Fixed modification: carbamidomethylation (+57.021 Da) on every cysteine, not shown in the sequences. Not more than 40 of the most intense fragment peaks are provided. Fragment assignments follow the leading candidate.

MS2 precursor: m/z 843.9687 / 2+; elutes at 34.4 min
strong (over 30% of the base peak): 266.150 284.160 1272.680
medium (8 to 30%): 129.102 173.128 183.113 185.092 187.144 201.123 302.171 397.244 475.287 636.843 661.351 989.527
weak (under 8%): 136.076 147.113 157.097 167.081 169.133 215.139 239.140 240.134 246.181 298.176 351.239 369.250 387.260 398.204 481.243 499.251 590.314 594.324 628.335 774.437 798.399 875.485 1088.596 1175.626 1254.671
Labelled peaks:
147.113,y1
246.181,y2
475.287,y5
590.314,y6
661.351,y7
774.437,y8
875.485,y9
989.527,y10
1088.596,y11
1175.626,y12
1272.680,y13
636.843,y13²⁺
201.123,b2
302.171,b3
129.102,y1-H2O
1254.671,y13-H2O
628.335,y13-NH3²⁺
183.113,b2-H2O
284.160,b3-H2O
397.244,b4-H2O
173.128,a2
157.097,PS-CO internal
167.081,PS-H2O internal
185.092,PS internal
187.144,TL-CO internal
215.139,TL internal
298.176,LPS internal
398.204,PSVN internal
499.251,PSVNT internal
Top hit: VTTLPSVNTIADGTAVK 99%
Calculated mass: 1685.9200 Da
Error: +1.7 ppm
Intensity explained: 80%
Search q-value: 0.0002
Observed mass: 1685.923 Da
Order taken from the database: V1-T2, G13-A15

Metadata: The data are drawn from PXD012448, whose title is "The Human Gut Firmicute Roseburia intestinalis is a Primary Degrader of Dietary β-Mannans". The sample derives from Roseburia intestinalis L1-82. Conditions of this sample: strain: L1-82; genome: PRJNA30005; medium: YCFA with 0.5% acetylated galactoglucomannan; time: mid-exponential phase. Proteins were subjected to digestion with trypsin. Fragment spectra were generated by HCD and measured on Q Exactive.